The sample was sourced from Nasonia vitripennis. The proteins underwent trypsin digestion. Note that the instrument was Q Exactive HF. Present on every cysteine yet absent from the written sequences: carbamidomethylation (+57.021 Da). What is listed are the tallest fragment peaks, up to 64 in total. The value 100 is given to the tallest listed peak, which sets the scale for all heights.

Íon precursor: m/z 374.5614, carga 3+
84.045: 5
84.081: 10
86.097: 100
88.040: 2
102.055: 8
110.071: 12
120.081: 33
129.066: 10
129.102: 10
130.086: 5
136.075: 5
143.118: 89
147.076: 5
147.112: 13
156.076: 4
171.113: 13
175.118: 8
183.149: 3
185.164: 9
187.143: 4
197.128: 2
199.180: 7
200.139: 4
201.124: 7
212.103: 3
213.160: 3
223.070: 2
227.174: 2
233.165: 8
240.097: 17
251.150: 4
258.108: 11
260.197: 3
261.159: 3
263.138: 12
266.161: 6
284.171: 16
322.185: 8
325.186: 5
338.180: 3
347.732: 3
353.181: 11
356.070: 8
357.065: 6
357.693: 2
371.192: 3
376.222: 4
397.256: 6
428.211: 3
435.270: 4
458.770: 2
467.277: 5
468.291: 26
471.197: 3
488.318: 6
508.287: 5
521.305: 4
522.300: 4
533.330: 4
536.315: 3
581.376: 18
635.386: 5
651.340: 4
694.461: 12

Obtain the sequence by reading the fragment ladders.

The uncharged mass of the precursor at m/z 374.5614 (3+) is 1120.662 Da.

y-ion ladder, read starting at the C-terminus, from H2O plus a proton (19.018):
y1 147.112: +128.094 = K
y2 284.171: +137.059 = H
y3 397.256: +113.085 = L/I
y4 468.291: +71.035 = A
y5 581.376: +113.085 = L/I
y6 694.461: +113.085 = L/I
Final y -> MH+: 427.21 = an unread stretch

Starting from a proton (1.007), the b series reads from the N-terminus:
b2 171.113: +170.106 = possibly A + V, or G + L/I (order not shown)
b4 428.211: +257.098 = possibly A + W, or C(+57.02) + P, or E + Q (order not shown)

Together the steps give [gap 170.106][gap 257.098]LLALHK, with each open stretch written as its mass. Any L could be I.

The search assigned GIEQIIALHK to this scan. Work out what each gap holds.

170.106 = GI (calculated 170.106)
257.098 = EQ (calculated 257.101)
Calculated mass 1120.660 Da; observed 1120.662 Da.

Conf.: very high, 99%
Ions assigned:
86.097 → immonium L/I
143.118 → a2
468.291 → y4
581.376 → y5
240.097 → EQ-H2O internal
284.171 → y2
147.112 → y1
171.113 → b2
110.071 → immonium H
694.461 → y6
258.108 → EQ internal
353.181 → IEQ-H2O internal
84.081 → immonium K-NH3
129.102 → y1-H2O
322.185 → ALH internal
102.055 → immonium E
199.180 → II-CO internal
266.161 → y2-H2O
397.256 → y3
130.086 → y1-NH3
84.045 → immonium E-H2O
467.277 → y8-H2O(2+)
251.150 → LH internal
435.270 → IALH internal
371.192 → IEQ internal
428.211 → b4
347.732 → y6(2+)
227.174 → II internal